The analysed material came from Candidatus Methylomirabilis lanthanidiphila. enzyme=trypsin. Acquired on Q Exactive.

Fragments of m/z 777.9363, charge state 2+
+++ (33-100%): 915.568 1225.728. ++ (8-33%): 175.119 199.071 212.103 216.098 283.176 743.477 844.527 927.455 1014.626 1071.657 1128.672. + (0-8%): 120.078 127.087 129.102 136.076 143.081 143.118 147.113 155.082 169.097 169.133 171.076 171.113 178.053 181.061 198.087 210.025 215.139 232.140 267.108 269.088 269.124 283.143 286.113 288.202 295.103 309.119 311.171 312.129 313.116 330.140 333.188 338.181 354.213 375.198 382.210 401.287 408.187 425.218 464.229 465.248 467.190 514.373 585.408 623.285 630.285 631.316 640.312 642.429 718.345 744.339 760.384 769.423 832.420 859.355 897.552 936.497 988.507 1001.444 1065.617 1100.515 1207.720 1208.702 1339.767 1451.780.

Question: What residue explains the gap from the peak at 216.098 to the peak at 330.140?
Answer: The residue matching the gap of 114.042 is asparagine (N), residue mass 114.043.

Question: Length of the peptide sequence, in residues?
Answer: It contains 16 residues.

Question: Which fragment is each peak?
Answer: 127.087 [int PG-CO] | 143.118 [int VA-CO] | 155.082 [int PG] | 171.113 [int VA] | 175.119 [y1] | 198.087 [b2-H2O] | 199.071 [b2-NH3] | 212.103 [int NP] | 216.098 [b2] | 269.124 [int NPG] | 288.202 [y2] | 311.171 [int PGGV] | 312.129 [b3-H2O] | 313.116 [b3-NH3] | 330.140 [b3] | 382.210 [int PGGVA] | 401.287 [y3] | 467.190 [b5-NH3] | 514.373 [y4] | 585.408 [y5] | 623.285 [b7-NH3] | 640.312 [b7] | 642.429 [y6] | 743.477 [y7] | 769.423 [p-NH3(2+)] | 844.527 [y8] | 897.552 [y9-H2O] | 915.568 [y9] | 1014.626 [y10] | 1071.657 [y11] | 1128.672 [y12] | 1207.720 [y13-H2O] | 1208.702 [y13-NH3] | 1225.728 [y13] | 1339.767 [y14]

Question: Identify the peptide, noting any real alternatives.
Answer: {"NTNPGGVATTGALLIR": "very high"}

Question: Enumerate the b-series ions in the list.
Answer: b2, b3 and b7.

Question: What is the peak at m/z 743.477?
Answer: m/z: 743.477 | Ion: y7 | Description: the last 7 residues (TGALLIR), charge 1+

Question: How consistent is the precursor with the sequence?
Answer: Error +3.5 ppm vs. calculated m/z 777.9336.

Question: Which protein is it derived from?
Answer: Cysteine protease (MELA_00253, A0A564ZEZ3), residues 245 to 260.